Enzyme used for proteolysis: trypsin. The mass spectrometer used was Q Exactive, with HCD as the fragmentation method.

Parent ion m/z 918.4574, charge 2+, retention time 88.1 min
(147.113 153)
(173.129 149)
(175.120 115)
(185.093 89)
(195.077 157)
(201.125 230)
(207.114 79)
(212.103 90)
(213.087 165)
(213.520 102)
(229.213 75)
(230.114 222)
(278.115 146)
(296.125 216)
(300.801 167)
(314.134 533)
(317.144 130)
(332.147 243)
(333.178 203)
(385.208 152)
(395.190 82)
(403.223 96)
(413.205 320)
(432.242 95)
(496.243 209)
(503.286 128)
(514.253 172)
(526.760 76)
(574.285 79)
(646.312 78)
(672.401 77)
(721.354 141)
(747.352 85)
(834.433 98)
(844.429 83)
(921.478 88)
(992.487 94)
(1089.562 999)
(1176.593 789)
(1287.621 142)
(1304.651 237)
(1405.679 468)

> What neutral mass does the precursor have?
1834.900 Da = 2 × (m/z − 1.00728).

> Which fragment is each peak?
mz,ion
147.113,y1 +K
333.178,y3 +GE
432.242,y4 +V
503.286,y5 +A
721.354,y7 +SM
834.433,y8 +L
921.478,y9 +S
1089.562,y11 +PA
1176.593,y12 +S
1304.651,y13 +Q
1405.679,y14 +T
332.147,b3 +ETT
747.352,b7
1287.621,y13-NH3
213.087,b2-H2O
314.134,b3-H2O
413.205,b4-H2O
514.253,b5-H2O
173.129,internal-TV-CO
185.093,internal-SP
201.125,internal-TV
212.103,internal-TQ-H2O
230.114,internal-TQ
317.144,internal-TQS

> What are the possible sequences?
ETTVTQSPASLSMAVGEK
Confidence: high, 99%